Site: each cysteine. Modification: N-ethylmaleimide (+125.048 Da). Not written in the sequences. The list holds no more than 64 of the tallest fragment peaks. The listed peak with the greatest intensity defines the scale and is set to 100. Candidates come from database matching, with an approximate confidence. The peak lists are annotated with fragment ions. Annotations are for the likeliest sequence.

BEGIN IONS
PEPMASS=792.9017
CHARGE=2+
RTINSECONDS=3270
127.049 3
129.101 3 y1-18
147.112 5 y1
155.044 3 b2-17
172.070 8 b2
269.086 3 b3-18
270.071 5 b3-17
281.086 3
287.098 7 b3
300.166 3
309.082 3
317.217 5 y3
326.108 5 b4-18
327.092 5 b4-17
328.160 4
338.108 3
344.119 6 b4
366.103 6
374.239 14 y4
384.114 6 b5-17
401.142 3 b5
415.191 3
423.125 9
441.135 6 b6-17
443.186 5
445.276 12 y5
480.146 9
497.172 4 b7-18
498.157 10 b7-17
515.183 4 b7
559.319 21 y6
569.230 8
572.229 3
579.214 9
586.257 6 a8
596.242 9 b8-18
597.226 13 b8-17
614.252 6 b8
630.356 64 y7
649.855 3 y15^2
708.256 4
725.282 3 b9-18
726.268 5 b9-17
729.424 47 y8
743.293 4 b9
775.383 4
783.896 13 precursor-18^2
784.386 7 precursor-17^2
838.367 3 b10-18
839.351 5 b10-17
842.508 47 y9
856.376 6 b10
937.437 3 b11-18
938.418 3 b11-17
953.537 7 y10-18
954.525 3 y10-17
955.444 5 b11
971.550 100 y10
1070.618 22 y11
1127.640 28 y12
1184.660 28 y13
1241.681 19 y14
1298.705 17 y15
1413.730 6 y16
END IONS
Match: GNDGGGGVELVANAGGLK
Confidence in the match: 99%
Formula: C65H109N21O25; Calculated mass: 1583.7903 Da; Precursor mass error: -0.9 ppm; Cleavages seen: 15 of 17; Organism: Rhodotorula toruloides; Residues whose order the peaks leave open: G1-N2, G16-L17

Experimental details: Species listed for the study: Yarrowia lipolytica and Rhodotorula toruloides. The sample: strain: IFO0880; material: cells; method: label-free data-dependent acquisition, Orbitrap Fusion Lumos. Peptides were generated by digestion with trypsin. Which fragmentation method? HCD.